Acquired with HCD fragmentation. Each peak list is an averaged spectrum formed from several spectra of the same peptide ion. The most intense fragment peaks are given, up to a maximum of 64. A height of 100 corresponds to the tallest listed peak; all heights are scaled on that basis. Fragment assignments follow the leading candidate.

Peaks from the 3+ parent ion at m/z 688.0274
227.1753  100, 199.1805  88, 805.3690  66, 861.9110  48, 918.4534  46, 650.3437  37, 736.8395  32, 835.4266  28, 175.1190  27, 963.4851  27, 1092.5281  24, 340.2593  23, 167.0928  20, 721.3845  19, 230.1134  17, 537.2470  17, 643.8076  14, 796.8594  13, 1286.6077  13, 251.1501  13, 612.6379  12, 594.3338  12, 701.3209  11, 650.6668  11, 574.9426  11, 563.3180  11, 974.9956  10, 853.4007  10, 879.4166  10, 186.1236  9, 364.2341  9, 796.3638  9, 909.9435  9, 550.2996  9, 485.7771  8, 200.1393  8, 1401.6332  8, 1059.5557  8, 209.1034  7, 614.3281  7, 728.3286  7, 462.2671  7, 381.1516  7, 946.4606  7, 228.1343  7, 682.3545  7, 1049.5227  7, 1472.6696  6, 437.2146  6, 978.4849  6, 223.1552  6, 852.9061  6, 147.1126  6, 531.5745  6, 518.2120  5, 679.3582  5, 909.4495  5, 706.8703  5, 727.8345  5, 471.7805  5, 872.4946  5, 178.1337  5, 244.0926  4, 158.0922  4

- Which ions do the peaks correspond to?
  175.12 = y1 | 462.27 = y4 | 563.32 = y5 | 650.34 = y6 | 721.38 = y7 | 835.43 = y8 | 963.49 = y9 | 1092.53 = y10 | 1286.61 = y11 | 643.81 = y11^2 | 1401.63 = y12 | 701.32 = y12^2 | 1472.67 = y13 | 736.84 = y13^2 | 805.37 = y14^2 | 861.91 = y15^2 | 574.94 = y15^3 | 918.45 = y16^2 | 612.64 = y16^3 | 975.00 = y17^2 | 227.18 = b2 | 340.26 = b3 | 485.78 = b8^2 | 550.30 = b9^2 | 614.33 = b10^2 | 706.87 = b12^2 | 158.09 = y1-17 | 946.46 = y9-17 | 727.83 = y13-18^2 | 728.33 = y13-17^2 | 796.36 = y14-18^2 | 796.86 = y14-17^2 | 852.91 = y15-18^2 | 853.40 = y15-17^2 | 909.45 = y16-18^2 | 909.94 = y16-17^2 | 199.18 = a2 | 682.35 = precursor-17^3 | 209.10 = int HA | 223.16 = int LH-28 | 251.15 = int LH | 364.23 = int ILH | 381.15 = int ADH[Carbamidomethyl] | 437.21 = int LHAD | 518.21 = int HADH[Carbamidomethyl]

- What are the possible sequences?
  ILILHADH[Carbamidomethyl]EQNASTSTVR
Est. probability: 0.99